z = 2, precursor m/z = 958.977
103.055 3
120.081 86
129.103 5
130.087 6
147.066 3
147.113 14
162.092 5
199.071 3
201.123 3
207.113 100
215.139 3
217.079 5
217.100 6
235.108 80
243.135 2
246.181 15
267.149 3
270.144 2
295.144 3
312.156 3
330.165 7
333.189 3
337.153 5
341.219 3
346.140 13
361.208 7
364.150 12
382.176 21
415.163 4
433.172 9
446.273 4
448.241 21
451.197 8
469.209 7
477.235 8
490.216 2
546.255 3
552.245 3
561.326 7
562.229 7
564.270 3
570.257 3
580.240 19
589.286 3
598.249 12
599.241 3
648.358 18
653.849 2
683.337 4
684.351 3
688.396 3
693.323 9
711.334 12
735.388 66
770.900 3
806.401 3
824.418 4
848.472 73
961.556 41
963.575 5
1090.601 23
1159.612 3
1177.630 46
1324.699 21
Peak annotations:
120.081: imm F
129.103: y1-H2O
130.087: y1-NH3
147.113: y1
201.123: int IS
207.113: int SF-CO
215.139: int EI-CO
235.108: int SF
243.135: int EI
246.181: y2
267.149: int FF-CO
295.144: int FF
312.156: int SEI-H2O
330.165: int SEI
346.140: int FSE-H2O
361.208: y3
364.150: int FSE
382.176: int SFF
448.241: y4
469.209: int SFFS
477.235: int FSEI
561.326: y5
648.358: y6
653.849: y12-H2O++
735.388: y7
770.900: y14-H2O++
848.472: y8
961.556: y9
1090.601: y10
1159.612: y11-H2O
1177.630: y11
1324.699: y12
Peptide call: SN(deam)RSFFSEIISSISDVK
Certainty: tentative, 60%
Other contenders: SNR(cit)SFFSEIISSISDVK - doubtful, 15%; SNRSFFSEIISSISDVK isolated at M+1 - doubtful, 10%
Measured neutral mass: 1915.939 Da

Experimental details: Organism: Homo sapiens. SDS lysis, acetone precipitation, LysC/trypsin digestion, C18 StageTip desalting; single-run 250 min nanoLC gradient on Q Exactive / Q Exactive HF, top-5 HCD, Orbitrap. Ions fragmented via HCD.